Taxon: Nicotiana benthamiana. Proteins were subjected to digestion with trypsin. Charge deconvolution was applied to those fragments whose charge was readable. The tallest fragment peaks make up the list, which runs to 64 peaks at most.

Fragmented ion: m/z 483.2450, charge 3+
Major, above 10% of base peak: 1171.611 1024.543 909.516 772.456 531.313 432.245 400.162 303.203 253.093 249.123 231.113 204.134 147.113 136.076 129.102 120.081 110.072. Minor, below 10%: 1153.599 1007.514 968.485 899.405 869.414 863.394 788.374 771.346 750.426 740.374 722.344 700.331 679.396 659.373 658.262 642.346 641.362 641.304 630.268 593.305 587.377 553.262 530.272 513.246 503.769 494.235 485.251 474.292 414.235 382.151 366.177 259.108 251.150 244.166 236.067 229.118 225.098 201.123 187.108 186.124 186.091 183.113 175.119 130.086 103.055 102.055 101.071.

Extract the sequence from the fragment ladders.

The neutral mass is 1446.713 Da for the 3+ precursor at m/z 483.2450.

y series from the C-terminal end, starting value H2O + H+ (19.018):
y1 147.113: +128.095 = K
y2 204.134: +57.021 = G
y3 303.203: +99.069 = V
y4 432.245: +129.042 = E
y5 531.313: +99.068 = V
y6 659.373: +128.060 = Q
y7 772.456: +113.083 = L/I
y8 909.516: +137.060 = H
y9 1024.543: +115.027 = D
y10 1171.611: +147.068 = F
The whole peptide (MH+) lies 276.11 above the last y ion, matching maybe E + F; order not shown

Partial sequence: <gap 276.11>FDHLQVEVGK. Any L could be I.

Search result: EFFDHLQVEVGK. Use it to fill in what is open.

276.11 Da is EF, whose residues add up to 276.111.
Whole peptide: calculated 1446.714 Da, measured 1446.713.

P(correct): 99%
Peak labels: 147.11 = y1, 204.13 = y2, 303.20 = y3, 432.25 = y4, 531.31 = y5, 659.37 = y6, 772.46 = y7, 909.52 = y8, 1024.54 = y9, 1171.61 = y10, 129.10 = y1-H2O, 130.09 = y1-NH3, 186.12 = y2-H2O, 187.11 = y2-NH3, 414.24 = y4-H2O, 641.36 = y6-H2O, 642.35 = y6-NH3, 1007.51 = y9-NH3, 503.77 = y9-H2O(2+), 1153.60 = y10-H2O, 259.11 = b2-H2O, 658.26 = b5-H2O, 771.35 = b6-H2O, 899.41 = b7-H2O, 102.06 = a1, 249.12 = a2, 201.12 = VE-CO internal, 225.10 = DH-CO internal, 229.12 = VE internal, 251.15 = HL internal, 253.09 = DH internal, 366.18 = DHL internal, 400.16 = FDH internal, 494.24 = DHLQ internal, 513.25 = FDHL internal, 101.07 = immonium Q, 110.07 = immonium H, 120.08 = immonium F